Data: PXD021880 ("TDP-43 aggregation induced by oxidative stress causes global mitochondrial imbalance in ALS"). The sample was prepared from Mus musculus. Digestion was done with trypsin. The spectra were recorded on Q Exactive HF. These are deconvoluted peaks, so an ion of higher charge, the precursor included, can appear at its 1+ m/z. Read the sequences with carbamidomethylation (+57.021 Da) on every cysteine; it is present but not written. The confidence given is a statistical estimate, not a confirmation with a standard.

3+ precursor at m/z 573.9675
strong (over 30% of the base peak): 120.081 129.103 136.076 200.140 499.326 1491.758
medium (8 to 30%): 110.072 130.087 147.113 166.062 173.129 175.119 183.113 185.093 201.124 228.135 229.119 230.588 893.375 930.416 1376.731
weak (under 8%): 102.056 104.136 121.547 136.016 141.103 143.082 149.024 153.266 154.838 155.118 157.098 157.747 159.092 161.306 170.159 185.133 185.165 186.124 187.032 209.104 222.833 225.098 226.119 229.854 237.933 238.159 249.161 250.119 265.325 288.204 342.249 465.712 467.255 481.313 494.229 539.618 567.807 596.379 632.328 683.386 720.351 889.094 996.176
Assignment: KTLVGPPPPSYTCFR
Reliability: probable
Molecular formula: C79H122N20O21S; Share of listed intensity explained: 21%; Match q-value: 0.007; From protein: E3 ubiquitin-protein ligase RBBP6 (Rbbp6, P97868); Protein's organism: Mus musculus; Observed mass: 1718.881 Da; Order not fixed by the main ion series: K1-G5, P9-F14
Peak labels: 175.119 y1, 930.416 y7, 465.712 y7++, 499.326 b5, 596.379 b6, 481.313 b5-H2O, 120.081 F immonium, 136.076 Y immonium